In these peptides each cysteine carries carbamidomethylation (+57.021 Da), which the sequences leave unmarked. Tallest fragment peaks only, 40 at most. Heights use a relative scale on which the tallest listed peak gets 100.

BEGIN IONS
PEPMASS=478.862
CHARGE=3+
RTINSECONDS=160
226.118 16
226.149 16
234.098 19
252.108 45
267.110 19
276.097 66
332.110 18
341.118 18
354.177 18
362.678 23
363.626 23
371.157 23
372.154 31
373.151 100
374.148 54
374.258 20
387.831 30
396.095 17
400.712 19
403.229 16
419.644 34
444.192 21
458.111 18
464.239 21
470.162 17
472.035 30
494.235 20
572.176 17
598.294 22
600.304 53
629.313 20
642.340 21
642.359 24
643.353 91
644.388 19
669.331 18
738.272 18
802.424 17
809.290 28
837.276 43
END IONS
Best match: HNHCCQPKPPC
Reliability: tentative, 60%
Measured neutral mass: 1433.564 Da
Ion assignments: 276.097 y2 | 373.151 y3 | 598.294 y5 | 252.108 b2 | 837.276 b6 | 234.098 b2-H2O

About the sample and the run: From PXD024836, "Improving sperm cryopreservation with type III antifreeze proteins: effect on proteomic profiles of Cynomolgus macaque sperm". For digestion, trypsin was used. Measurements were performed with timsTOF Pro as the instrument.